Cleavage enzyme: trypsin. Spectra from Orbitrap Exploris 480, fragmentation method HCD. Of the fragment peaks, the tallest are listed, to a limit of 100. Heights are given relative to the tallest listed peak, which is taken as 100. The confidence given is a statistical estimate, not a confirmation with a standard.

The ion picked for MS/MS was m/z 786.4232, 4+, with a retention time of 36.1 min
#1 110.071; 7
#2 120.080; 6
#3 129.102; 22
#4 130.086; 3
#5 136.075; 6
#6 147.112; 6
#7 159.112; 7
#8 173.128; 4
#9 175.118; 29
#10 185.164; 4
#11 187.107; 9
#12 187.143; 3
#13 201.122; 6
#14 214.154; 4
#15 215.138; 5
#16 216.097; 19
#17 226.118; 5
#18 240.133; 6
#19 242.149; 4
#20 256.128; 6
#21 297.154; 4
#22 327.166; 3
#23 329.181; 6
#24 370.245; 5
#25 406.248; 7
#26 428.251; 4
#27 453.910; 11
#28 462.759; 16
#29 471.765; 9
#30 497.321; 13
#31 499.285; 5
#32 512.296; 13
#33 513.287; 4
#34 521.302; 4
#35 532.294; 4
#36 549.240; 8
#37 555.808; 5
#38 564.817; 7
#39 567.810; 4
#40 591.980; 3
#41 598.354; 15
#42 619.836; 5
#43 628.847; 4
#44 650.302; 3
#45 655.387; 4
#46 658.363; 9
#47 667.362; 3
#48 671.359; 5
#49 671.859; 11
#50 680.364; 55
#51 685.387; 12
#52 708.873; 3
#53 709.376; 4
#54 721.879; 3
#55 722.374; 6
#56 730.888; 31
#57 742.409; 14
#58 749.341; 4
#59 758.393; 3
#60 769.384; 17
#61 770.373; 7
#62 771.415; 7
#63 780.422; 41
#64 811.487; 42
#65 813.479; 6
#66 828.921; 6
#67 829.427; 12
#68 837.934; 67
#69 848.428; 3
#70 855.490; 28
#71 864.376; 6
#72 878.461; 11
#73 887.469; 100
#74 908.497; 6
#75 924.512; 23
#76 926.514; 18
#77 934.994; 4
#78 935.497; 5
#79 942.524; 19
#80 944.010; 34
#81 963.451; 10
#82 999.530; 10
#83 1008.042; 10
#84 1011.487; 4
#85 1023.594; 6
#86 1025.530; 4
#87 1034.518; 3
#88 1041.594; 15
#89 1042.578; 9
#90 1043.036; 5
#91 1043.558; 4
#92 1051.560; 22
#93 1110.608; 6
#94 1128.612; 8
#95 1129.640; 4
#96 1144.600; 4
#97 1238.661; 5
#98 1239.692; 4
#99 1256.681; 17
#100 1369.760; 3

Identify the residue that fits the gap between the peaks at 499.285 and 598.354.
The spacing of 99.069 matches valine (V), whose residue mass is 99.068.

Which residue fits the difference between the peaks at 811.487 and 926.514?
A gap of 115.027 fits asparagine (N) with deamidation, residue mass 115.027.

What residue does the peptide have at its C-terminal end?
Arginine (R).

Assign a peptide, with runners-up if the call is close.
KQIEVSGISVSQIVDVTPQAHN[Deamidated]GTRPPKR (confidence 99%)

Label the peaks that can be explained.
110.071 = immonium H, 120.080 = b2-H2O(2+), 159.112 = internal VS-CO, 173.128 = internal IS-CO, 175.118 = y1, 187.107 = internal VS, 201.122 = internal IS, 214.154 = internal QI-CO, 216.097 = internal SQ, 226.118 = internal PQ, 240.133 = b2-NH3, 242.149 = internal QI, 297.154 = internal PQA, 327.166 = internal TPQ, 329.181 = internal SQI, 370.245 = b3, 406.248 = y7(2+), 428.251 = b8(2+), 453.910 = y12(3+), 462.759 = b9-H2O(2+), 471.765 = b9(2+), 497.321 = y4, 499.285 = b4, 512.296 = b10-H2O(2+), 521.302 = b10(2+), 532.294 = y9(2+), 549.240 = internal PQAHN[Deamidated], 555.808 = b11-H2O(2+), 564.817 = b11(2+), 567.810 = y10(2+), 591.980 = y16(3+), 598.354 = b5, 619.836 = b12-H2O(2+), 628.847 = b12(2+), 671.359 = y12-H2O(2+), 680.364 = y12(2+), 685.387 = b6, 721.879 = y13-H2O(2+), 722.374 = y13-NH3(2+), 730.888 = y13(2+), 742.409 = b7, 771.415 = y14-H2O(2+), 780.422 = y14(2+), 811.487 = y7, 828.921 = y15-H2O(2+), 829.427 = y15-NH3(2+), 837.934 = y15(2+), 855.490 = b8, 878.461 = y16-H2O(2+), 887.469 = y16(2+), 908.497 = y8-H2O, 924.512 = b9-H2O, 926.514 = y8, 935.497 = y17-NH3(2+), 942.524 = b9, 944.010 = y17(2+), 999.530 = y18-NH3(2+), 1008.042 = y18(2+), 1041.594 = b10, 1043.036 = y19-NH3(2+), 1051.560 = y19(2+), 1110.608 = b11-H2O, 1128.612 = b11, 1144.600 = y21(2+), 1238.661 = b12-H2O, 1256.681 = b12, 1369.760 = b13

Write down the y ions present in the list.
y1, y4, y7, y8, y9, y10, y12, y13, y14, y15, y16, y17, y18, y19 and y21.

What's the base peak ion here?
For m/z 887.469, the assignment is y16(2+): the last 16 residues (VDVTPQAHNGTRPPKR), charge 2+.